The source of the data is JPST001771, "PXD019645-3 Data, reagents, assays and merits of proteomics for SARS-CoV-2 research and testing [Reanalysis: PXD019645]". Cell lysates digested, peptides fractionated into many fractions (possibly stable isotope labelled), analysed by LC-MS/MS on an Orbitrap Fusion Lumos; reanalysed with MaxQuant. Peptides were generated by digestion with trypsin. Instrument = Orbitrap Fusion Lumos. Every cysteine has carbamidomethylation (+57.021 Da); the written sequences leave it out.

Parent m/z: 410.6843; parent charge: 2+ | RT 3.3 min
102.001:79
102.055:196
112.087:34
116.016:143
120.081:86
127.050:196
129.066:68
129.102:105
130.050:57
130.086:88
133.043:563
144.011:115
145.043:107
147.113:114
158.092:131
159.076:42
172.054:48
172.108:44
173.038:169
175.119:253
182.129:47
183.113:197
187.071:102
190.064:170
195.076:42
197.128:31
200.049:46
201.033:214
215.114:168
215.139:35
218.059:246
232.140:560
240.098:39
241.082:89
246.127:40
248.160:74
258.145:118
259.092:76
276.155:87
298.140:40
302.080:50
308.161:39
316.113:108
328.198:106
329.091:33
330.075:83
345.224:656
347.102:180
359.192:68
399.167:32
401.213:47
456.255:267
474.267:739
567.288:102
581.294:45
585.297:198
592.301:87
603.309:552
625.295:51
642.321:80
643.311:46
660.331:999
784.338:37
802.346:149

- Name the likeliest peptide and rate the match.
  {"CGEELGR": "99%"}

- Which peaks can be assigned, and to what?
  175.119 [y1], 232.140 [y2], 345.224 [y3], 474.267 [y4], 603.309 [y5], 660.331 [y6], 218.059 [b2], 347.102 [b3], 158.092 [y1-17], 215.114 [y2-17], 328.198 [y3-17], 456.255 [y4-18], 585.297 [y5-18], 642.321 [y6-18], 643.311 [y6-17], 200.049 [b2-18], 329.091 [b3-18], 133.043 [a1], 190.064 [a2], 159.076 [int. GE-28], 187.071 [int. GE], 241.082 [int. EE-18], 259.092 [int. EE], 316.113 [int. GEE], 102.055 [immonium E], 112.087 [immonium R-17]

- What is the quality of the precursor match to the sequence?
  Theoretical m/z = 410.6845, thus error = -0.6 ppm.

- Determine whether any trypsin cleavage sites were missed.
  There are none.

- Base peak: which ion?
  m/z 660.331 corresponds to y6, i.e. the last 6 residues (GEELGR), charge 1+.